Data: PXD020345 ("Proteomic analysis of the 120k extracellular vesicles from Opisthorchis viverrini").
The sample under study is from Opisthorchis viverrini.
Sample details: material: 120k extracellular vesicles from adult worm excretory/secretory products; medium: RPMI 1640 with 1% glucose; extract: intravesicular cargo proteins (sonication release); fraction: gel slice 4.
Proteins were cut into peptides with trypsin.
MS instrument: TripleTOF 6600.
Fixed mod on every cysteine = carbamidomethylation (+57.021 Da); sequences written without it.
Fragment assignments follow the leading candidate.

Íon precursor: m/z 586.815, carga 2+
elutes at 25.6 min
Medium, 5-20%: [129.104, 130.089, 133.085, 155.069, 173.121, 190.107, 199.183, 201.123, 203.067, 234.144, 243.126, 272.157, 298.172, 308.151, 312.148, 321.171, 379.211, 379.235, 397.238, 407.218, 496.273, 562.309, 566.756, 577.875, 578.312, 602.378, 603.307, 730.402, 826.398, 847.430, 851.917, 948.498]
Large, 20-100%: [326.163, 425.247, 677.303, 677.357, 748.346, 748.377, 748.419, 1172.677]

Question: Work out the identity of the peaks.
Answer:
* 234.144 = y2 +SK
* 321.171 = y3 +S
* 562.309 = y5 +QL
* 677.357 = y6 +D
* 748.377 = y7 +A
* 847.430 = y8 +V
* 948.498 = y9 +T
* 326.163 = b3 +(pyro)-QLT
* 425.247 = b4 +V
* 496.273 = b5 +A
* 129.104 = y1-H2O
* 130.089 = y1-NH3
* 308.151 = b3-H2O
* 407.218 = b4-H2O
* 298.172 = a3
* 397.238 = a4
* 578.312 = precursor-NH3++
* 201.123 = internal TV
* 272.157 = internal TVA

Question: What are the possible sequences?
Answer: (pyro)-QLTVADQLSSK (prob. 99%)

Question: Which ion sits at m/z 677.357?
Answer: Identity of m/z 677.357: y6 - the last 6 residues (DQLSSK), charge 1+.

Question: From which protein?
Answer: C2 domain-containing protein (T265_03149, A0A075A497), residues 261 to 271.

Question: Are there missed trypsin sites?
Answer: None present.

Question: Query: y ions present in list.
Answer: y2, y3, y5, y6, y7, y8 and y9.